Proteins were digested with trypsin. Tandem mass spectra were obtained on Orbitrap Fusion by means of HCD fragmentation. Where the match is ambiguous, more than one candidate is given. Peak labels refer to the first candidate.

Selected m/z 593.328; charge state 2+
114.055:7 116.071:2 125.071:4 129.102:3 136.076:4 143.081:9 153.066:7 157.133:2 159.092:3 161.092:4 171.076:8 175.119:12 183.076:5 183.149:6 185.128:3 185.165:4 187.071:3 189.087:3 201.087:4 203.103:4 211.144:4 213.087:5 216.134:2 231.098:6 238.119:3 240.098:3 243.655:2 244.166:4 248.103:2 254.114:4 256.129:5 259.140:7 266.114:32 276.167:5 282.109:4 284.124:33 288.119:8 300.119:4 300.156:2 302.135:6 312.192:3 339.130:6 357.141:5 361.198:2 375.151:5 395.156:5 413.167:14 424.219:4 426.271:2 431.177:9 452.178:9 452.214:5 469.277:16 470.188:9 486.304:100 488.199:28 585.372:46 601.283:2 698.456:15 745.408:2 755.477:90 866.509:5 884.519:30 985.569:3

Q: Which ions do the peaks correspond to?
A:
  175.119 y1
  276.167 y2
  486.304 y4
  585.372 y5
  698.456 y6
  755.477 y7
  884.519 y8
  985.569 y9
  114.055 b1
  201.087 b2
  302.135 b3
  431.177 b4
  488.199 b5
  601.283 b6
  259.140 y2-NH3
  469.277 y4-NH3
  866.509 y8-H2O
  183.076 b2-H2O
  284.124 b3-H2O
  413.167 b4-H2O
  470.188 b5-H2O
  161.092 ST-CO internal
  171.076 ST-H2O internal
  183.149 PI-CO internal
  187.071 EG internal
  189.087 ST internal
  203.103 TE-CO internal
  211.144 PI internal
  213.087 TE-H2O internal
  231.098 TE internal
  288.119 TEG internal
  300.156 EGL internal
  312.192 PIT internal
  375.151 STEG internal

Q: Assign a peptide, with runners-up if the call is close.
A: [Acetyl]-ASTEGLVPITR (confidence 99%)

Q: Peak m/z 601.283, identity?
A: m/z 601.283 is labelled b6, which refers to the first 6 residues (ASTEGL), charge 1+.

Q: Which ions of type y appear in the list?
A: y1, y2, y4, y5, y6, y7, y8 and y9.

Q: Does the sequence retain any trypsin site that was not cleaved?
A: No missed cleavages.

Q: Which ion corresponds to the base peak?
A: What appears at m/z 486.304 is y4, namely the last 4 residues (PITR), charge 1+.